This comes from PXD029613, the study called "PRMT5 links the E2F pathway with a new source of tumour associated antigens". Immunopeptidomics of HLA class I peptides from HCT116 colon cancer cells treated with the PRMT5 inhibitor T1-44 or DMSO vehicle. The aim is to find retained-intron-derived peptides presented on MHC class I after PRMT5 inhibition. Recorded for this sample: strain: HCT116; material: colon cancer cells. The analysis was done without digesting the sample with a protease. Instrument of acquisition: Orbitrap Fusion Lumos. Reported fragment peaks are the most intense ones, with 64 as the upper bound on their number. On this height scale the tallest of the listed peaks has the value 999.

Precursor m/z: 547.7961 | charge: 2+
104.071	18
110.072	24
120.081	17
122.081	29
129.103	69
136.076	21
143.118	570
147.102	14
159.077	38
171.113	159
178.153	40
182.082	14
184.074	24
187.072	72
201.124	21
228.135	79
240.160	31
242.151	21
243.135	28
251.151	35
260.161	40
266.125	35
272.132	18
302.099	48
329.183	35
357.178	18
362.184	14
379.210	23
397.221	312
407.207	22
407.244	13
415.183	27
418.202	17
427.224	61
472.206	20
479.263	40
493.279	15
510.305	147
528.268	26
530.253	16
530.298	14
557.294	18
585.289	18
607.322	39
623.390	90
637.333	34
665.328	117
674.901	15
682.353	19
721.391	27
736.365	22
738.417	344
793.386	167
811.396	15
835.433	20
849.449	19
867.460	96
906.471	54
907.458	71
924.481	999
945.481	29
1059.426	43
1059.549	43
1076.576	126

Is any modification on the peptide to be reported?
No, nothing to report.

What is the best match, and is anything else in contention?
{"GLGEDIIHQL": "confident"}

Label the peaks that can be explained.
110.072 Imm-H; 143.118 a2; 159.077 internal GE-CO; 171.113 b2; 187.072 internal GE; 228.135 b3; 242.151 y2-H2O; 243.135 y2-NH3; 251.151 internal IH; 260.161 y2; 266.125 internal HQ; 302.099 internal GED; 329.183 a4; 357.178 b4; 379.210 y3-H2O; 397.221 y3; 415.183 internal LGED; 472.206 b5; 479.263 internal DIIH; 493.279 y4-NH3; 510.305 y4; 557.294 a6; 585.289 b6; 623.390 y5; 721.391 y6-NH3; 738.417 y6; 835.433 b8; 849.449 y7-H2O; 867.460 y7; 906.471 y8-H2O; 907.458 y8-NH3; 924.481 y8; 945.481 b9-H2O

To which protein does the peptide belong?
WD repeat-containing protein 75 (WDR75, Q8IWA0), residues 799 to 808.

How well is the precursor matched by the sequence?
The expected m/z is 547.7957, making the error +0.8 ppm.

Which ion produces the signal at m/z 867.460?
Assignment for m/z 867.460: y7, i.e. the last 7 residues (EDIIHQL), charge 1+.

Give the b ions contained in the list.
b2, b3, b4, b5, b6 and b8.